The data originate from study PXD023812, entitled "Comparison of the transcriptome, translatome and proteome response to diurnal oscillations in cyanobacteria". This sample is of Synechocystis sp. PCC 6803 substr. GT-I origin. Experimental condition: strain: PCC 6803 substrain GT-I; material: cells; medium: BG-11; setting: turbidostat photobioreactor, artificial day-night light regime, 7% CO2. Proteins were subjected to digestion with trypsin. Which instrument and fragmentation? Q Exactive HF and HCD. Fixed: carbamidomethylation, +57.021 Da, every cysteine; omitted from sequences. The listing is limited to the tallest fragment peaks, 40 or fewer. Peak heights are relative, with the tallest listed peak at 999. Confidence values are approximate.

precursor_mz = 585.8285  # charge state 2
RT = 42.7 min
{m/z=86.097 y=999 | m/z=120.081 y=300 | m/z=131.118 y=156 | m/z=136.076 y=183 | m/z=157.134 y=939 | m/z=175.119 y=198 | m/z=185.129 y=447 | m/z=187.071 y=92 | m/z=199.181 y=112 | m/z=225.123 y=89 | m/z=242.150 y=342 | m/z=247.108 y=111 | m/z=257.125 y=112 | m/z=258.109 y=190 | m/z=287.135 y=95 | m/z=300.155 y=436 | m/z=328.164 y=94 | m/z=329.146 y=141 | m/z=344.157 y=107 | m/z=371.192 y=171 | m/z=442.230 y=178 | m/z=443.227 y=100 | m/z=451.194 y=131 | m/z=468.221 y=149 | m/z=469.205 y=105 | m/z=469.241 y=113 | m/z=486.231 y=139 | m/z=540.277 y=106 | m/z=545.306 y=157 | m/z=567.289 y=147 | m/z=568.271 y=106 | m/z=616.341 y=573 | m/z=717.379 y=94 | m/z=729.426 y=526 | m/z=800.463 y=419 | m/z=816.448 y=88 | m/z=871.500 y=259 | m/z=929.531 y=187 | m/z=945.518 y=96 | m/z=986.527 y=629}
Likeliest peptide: ALN[Deamidated]AALAQIER - confident, 99%
PTMs: deamidation on N3 | Chemical formula: C50H87N15O17 | Mass error: +1.7 ppm | Matched intensity: 69% | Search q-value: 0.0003 | Protein match: Protein RecA (recA, P74737) | Precursor neutral mass: 1169.642 Da
Peak annotations:
- 86.10: immonium L/I
- 157.13: a2
- 175.12: y1
- 185.13: b2
- 187.07: int(N[Deamidated]A)
- 242.15: int(QI)
- 258.11: int(N[Deamidated]AA)
- 287.14: y2-NH3
- 300.16: b3
- 371.19: b4
- 442.23: b5
- 545.31: y4
- 616.34: y5
- 729.43: y6
- 800.46: y7
- 871.50: y8
- 986.53: y9